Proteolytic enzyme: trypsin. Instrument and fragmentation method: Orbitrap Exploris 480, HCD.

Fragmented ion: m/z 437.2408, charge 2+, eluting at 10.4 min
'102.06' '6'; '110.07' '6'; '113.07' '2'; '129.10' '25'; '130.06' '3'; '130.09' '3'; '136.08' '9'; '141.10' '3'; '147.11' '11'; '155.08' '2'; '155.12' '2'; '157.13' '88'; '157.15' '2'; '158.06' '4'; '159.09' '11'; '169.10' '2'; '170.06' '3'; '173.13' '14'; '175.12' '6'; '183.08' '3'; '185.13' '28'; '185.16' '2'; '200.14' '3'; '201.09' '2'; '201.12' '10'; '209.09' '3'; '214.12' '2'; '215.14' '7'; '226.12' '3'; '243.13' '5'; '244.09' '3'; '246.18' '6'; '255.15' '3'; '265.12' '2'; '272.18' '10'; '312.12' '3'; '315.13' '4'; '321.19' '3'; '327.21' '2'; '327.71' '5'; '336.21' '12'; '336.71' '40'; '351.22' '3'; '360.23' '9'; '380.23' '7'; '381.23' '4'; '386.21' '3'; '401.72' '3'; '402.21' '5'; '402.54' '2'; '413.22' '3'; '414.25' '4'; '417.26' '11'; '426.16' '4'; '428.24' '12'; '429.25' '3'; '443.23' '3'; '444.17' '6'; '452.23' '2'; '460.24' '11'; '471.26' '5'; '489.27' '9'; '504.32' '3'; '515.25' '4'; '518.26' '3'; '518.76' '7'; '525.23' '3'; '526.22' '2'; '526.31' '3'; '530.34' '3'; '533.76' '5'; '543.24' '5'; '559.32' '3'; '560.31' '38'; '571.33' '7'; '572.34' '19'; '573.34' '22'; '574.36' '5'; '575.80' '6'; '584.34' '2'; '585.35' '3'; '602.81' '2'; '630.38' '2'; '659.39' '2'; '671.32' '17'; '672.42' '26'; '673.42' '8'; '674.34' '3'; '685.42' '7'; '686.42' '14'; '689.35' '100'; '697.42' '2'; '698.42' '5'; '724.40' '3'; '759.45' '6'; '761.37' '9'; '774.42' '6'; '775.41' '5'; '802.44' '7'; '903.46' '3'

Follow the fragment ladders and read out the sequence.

The precursor ion (m/z 437.2408, charge 2+) has a neutral mass of 872.467 Da.

y series (read from the C-terminus; start 19.018, water plus a proton):
y1 147.11: +128.09 = K
y2 246.18: +99.07 = V
y3 360.23: +114.05 = N
y4 489.27: +129.04 = E
y5 560.31: +71.04 = A
y6 689.35: +129.04 = E
y7 802.44: +113.09 = L/I
MH+ minus the last y ion: 71.03 = A

For the matched peptide, ALEAENVK, the calculated mass is 872.460 Da. Caveat: nothing in these steps tells L from I.

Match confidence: 0.99
Peak assignments: Imm-E 102.06 | y(1)-18 129.10 | y(1)-17 130.09 | y(1) 147.11 | a(2) 157.13 | b(2) 185.13 | y(2) 246.18 | internal AEN 315.13 | y(3) 360.23 | y(7)^2+ 401.72 | internal EAEN 444.17 | y(4)-18 471.26 | y(4) 489.27 | y(5) 560.31 | y(6) 689.35 | y(7) 802.44